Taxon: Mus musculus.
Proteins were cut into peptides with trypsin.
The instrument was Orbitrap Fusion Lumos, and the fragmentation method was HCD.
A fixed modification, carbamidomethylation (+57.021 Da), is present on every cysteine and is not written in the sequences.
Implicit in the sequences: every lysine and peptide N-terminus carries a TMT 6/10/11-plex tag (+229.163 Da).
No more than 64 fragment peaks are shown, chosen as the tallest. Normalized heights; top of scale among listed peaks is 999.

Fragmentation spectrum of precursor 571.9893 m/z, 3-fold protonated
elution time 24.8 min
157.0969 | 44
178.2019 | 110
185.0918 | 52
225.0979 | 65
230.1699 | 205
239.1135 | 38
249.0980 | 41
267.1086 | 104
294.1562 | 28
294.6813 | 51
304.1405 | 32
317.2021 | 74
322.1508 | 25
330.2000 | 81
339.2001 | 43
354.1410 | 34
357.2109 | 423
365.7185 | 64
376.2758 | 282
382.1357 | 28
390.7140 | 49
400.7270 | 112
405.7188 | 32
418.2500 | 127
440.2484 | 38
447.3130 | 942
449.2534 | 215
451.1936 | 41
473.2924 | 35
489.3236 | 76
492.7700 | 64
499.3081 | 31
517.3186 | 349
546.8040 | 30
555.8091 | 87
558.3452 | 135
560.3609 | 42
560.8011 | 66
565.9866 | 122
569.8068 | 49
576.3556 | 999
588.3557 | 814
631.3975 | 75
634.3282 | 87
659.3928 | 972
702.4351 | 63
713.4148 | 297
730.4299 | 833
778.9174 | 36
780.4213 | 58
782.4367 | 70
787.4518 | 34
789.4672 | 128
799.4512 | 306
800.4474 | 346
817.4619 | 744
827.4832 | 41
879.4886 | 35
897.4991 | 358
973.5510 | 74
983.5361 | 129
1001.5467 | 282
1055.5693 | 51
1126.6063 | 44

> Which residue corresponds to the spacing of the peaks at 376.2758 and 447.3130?
A gap of 71.0372 fits alanine (A), residue mass 71.0371.

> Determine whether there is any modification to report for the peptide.
No, nothing to report.

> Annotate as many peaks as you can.
| m/z | ion |
|---|---|
| 576.3556 | y3 |
| 659.3928 | b5 |
| 447.3130 | y2 |
| 730.4299 | b6 |
| 588.3557 | b4 |
| 817.4619 | b7 |
| 357.2109 | y4(2+) |
| 897.4991 | y6 |
| 517.3186 | b3 |
| 800.4474 | y5 |
| 799.4512 | b7-18 |
| 713.4148 | y4 |
| 376.2758 | y1 |
| 1001.5467 | b9 |
| 449.2534 | y6(2+) |
| 230.1699 | whole tag |
| 558.3452 | y3-18 |
| 983.5361 | b9-18 |
| 789.4672 | a7 |
| 418.2500 | b2 |
| 565.9866 | parent-18(3+) |
| 400.7270 | y5(2+) |
| 267.1086 | HE internal |
| 634.3282 | b11(2+) |
| 489.3236 | a3 |
| 631.3975 | a5 |
| 973.5510 | a9 |
| 317.2021 | b1 |
| 782.4367 | y5-18 |
| 560.8011 | b10-18(2+) |
| 225.0979 | SH internal |
| 492.7700 | y7(2+) |
| 702.4351 | a6 |
| 185.0918 | SP internal |
| 1055.5693 | y8 |
| 569.8068 | b10(2+) |
| 157.0969 | SP-28 internal |
| 1126.6063 | y9 |
| 560.3609 | a4 |
| 451.1936 | PSHE internal |
| 249.0980 | HE-18 internal |
| 440.2484 | y6-18(2+) |
| 239.1135 | HE-28 internal |
| 879.4886 | y6-18 |
| 354.1410 | SHE internal |
| 304.1405 | PSH-18 internal |
| 499.3081 | b3-18 |
| 322.1508 | PSH internal |

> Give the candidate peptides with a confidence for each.
STVAAASPSHEAK (prob. 99%)